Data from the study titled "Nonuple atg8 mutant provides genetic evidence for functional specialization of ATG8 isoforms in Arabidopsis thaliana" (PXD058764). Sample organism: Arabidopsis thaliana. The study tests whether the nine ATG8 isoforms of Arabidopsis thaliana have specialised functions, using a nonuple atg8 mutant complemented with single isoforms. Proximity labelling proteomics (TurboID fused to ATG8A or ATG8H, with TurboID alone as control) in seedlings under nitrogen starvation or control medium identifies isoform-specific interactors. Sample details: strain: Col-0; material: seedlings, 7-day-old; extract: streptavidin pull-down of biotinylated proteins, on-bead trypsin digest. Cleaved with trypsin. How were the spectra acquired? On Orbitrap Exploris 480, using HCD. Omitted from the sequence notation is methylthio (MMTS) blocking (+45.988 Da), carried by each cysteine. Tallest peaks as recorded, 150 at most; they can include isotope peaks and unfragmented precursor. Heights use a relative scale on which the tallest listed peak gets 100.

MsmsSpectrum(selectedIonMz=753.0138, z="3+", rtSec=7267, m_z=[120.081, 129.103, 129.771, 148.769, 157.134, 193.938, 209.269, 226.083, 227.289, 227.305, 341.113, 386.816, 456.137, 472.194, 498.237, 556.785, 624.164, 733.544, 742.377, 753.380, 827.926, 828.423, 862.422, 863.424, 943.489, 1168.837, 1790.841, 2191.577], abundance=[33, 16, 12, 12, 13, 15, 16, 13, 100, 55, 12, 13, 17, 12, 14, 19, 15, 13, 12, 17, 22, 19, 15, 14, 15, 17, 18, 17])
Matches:
* (-17.03)-QNDDFTALEQHIEDLTQEK | 0.90
PTMs: cyclisation to pyroglutamate on the N-terminus
Molecular formula: C96H145N25O38
Monoisotopic mass: 2256.0182 Da
Precursor error: +0.6 ppm
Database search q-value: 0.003
Annotated peaks: y7 at 862.42 | y9^2 at 556.79 | y14^2 at 827.93 | b2 at 226.08 | b3 at 341.11 | b4 at 456.14 | y1-H2O at 129.10 | imm. F at 120.08 | y14^2 iso1 at 828.42 | y7 iso1 at 863.42